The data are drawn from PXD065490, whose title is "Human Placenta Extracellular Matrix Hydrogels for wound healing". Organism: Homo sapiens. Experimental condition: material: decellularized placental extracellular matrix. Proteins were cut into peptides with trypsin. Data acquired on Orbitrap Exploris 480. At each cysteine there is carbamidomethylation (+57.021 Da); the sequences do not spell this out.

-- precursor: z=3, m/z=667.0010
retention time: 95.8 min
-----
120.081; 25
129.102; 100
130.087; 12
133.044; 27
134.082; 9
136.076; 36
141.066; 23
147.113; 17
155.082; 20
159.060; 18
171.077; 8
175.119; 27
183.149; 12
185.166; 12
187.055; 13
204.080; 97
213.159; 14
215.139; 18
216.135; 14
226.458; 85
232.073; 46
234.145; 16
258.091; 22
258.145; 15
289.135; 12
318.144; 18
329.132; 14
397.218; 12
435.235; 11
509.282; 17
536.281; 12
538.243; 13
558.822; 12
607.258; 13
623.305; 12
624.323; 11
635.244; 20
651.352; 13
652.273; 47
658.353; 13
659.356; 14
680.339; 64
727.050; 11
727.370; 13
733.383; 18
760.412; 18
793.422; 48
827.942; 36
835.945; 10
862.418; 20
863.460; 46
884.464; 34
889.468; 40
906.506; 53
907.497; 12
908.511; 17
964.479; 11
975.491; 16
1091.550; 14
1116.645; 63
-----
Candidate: CAPGYYGNPLLIGSTCKK
Certainty: probable, 90%
Mods: only the fixed ones
Molecular formula: C88H139N23O26S2
Explained intensity: 55%
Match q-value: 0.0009
Source protein: Laminin subunit alpha-4 (LAMA4, Q16363)
Taxon: Homo sapiens
Observed mass: 1997.981 Da
Assigned peaks:
y1	147.113
y3	435.235
y4	536.281
y6	680.339
y7	793.422
y7++	397.218
y8	906.506
y10	1116.645
y10++	558.822
y15++	835.945
y16++	884.464
b2	232.073
b3	329.132
y1-H2O	129.102
y1-NH3	130.087
y8-NH3	889.468
a1	133.044
a2	204.080
int. PG	155.082
int. IGS	258.145
int. CK	289.135
int. PGY	318.144
int. PGYYGN	652.273
Imm-Y	136.076